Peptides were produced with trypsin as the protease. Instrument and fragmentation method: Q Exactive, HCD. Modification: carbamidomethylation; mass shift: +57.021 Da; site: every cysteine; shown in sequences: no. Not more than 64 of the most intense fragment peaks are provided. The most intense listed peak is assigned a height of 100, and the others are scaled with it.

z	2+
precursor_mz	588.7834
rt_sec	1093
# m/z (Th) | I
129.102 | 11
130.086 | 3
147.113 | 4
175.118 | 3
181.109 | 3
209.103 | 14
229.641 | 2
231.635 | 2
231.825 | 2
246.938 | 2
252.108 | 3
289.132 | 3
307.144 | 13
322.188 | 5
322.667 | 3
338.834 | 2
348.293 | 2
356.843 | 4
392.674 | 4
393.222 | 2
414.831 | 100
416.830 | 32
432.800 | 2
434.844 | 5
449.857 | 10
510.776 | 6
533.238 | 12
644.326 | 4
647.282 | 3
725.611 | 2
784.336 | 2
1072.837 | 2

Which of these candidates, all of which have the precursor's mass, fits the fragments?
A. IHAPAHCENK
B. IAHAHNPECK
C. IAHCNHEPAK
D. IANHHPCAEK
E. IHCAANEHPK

Candidate B. The counts of b and y ions that match are 2 for A, 10 for B, 2 for C, 1 for D and 1 for E.

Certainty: very strong, 99%
Marked peaks: y1-H2O 129.10 | y1-NH3 130.09 | y1 147.11 | y2-H2O 289.13 | y2 307.14 | b3 322.19 | b6^2 322.67 | y6^2 392.67 | b4 393.22 | y4 533.24 | b6 644.33 | y5 647.28 | y6 784.34